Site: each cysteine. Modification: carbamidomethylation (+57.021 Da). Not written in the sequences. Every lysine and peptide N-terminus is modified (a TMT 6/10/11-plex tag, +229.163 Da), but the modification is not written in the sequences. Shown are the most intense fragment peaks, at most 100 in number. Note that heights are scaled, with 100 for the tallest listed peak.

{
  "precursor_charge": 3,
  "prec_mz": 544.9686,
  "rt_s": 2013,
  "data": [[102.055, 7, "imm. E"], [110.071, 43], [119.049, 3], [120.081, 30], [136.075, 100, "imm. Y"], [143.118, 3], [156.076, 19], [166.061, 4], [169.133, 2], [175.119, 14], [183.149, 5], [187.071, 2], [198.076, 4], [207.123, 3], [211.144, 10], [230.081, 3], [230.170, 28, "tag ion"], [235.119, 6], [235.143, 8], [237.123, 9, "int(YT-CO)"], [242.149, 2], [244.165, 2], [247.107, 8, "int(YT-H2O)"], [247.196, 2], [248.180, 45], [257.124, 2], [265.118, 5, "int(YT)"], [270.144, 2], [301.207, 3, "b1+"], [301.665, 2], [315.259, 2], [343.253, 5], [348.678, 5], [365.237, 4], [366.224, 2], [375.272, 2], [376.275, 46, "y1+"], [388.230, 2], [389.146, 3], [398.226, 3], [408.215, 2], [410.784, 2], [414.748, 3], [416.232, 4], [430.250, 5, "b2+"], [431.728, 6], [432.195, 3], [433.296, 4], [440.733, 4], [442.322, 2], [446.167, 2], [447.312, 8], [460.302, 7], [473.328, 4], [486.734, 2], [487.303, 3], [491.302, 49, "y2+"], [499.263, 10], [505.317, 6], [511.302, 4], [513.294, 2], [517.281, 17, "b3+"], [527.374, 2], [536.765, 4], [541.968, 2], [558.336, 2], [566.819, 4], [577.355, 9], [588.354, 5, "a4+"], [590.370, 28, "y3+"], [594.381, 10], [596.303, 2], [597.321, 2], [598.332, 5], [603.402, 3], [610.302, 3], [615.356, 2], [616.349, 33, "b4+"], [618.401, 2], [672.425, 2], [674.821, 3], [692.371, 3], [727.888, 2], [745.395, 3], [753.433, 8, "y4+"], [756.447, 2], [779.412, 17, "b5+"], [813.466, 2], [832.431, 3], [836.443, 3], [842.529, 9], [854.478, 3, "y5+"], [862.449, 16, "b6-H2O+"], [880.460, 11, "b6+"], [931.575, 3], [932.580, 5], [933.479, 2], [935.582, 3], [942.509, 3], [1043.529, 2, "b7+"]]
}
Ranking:
1. AESVYTYVDK (near certain)
Modified residues: only the fixed ones | Formula: C69[13C]8H119N13[15N]2O23 | Calculated mass: 1631.8812 Da | Error: +1.7 ppm | Explained intensity: 49% | Backbone bonds with an ion: 9 of 9 | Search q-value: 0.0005 | Source protein: histidine kinase (DQK91_03305, A0A6P1ZMQ7) | Position in protein: 223-232 | Taxon: Oceanidesulfovibrio marinus | Measured neutral mass: 1631.884 Da | Order not shown by the fragments: none

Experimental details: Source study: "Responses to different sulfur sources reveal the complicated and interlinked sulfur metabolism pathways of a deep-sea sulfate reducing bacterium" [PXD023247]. The sample originates from Oceanidesulfovibrio marinus. The sample: run type: fraction series; strain: CS1; material: cells. Digestion enzyme: trypsin. Acquired on Q Exactive Plus with HCD.